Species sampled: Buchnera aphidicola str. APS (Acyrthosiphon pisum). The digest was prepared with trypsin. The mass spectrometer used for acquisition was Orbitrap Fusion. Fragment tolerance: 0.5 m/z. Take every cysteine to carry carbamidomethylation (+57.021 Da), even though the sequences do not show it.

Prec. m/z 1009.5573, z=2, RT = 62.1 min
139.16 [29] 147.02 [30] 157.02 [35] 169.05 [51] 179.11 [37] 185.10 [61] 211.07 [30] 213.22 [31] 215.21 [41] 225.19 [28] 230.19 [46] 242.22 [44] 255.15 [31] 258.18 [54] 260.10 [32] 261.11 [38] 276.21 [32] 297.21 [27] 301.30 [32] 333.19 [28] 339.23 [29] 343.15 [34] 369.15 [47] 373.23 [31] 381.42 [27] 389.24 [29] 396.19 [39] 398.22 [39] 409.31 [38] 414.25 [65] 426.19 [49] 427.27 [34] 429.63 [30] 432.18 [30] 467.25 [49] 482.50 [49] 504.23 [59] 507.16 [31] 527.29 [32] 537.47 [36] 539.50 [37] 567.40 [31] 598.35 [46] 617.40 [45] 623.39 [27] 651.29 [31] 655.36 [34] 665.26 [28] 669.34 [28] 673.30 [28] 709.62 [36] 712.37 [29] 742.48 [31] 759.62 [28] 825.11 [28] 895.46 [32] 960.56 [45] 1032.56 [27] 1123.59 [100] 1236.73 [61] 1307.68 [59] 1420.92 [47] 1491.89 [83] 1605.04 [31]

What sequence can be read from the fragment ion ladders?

The neutral mass is 2017.100 Da for the 2+ precursor at m/z 1009.5573.

y-ion ladder, read starting at the C-terminus, from H2O plus a proton (19.018):
y1 147.02: +128.00 = K/Q
y2 276.21: +129.19 = E
y3 389.24: +113.03 = L/I
y4 504.23: +114.99 = D
y5 617.40: +113.17 = L/I
y ion 960.56: +343.16 = a stretch that the mass alone does not identify
y ion 1123.59: +163.03 = Y
y ion 1236.73: +113.14 = L/I
y ion 1307.68: +70.95 = A
y ion 1420.92: +113.24 = L/I
y ion 1491.89: +70.97 = A
y ion 1605.04: +113.15 = L/I
From the end of the y ladder to the whole peptide (MH+): 413.07 = a stretch that the mass alone does not identify

Starting from a proton (1.007), the b series reads from the N-terminus:
b2 185.10: +184.09 = a gap, perhaps A + L/I, or P + S
b4 414.25: +229.15 = a gap, perhaps D + N, or K/Q + T
b5 527.29: +113.04 = L/I
b6 598.35: +71.06 = A
b ion 895.46: +297.11 = a gap, perhaps C(+57.02) + H

So far the sequence reads [184.09 Da][229.15 Da]LALALY[343.16 Da]LDLE(K/Q), with masses in place of the unread parts. Leu and Ile weigh the same, so both are written L.

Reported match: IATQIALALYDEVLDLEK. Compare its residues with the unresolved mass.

IA weighs 184.121, for the gap of 184.09.
TQ weighs 229.106, for the gap of 229.15.
DEV weighs 343.138, for the gap of 343.16.
The peptide's calculated mass is 2017.098 Da.

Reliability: 99%
Interpreted peaks: 147.02 is y1; 157.02 is a2; 185.10 is b2; 258.18 is a3; 276.21 is y2; 389.24 is y3; 396.19 is b4-H2O; 414.25 is b4; 504.23 is y4; 527.29 is b5; 598.35 is b6; 617.40 is y5; 895.46 is b9; 960.56 is y8; 1123.59 is y9; 1236.73 is y10; 1307.68 is y11; 1420.92 is y12; 1491.89 is y13; 1605.04 is y14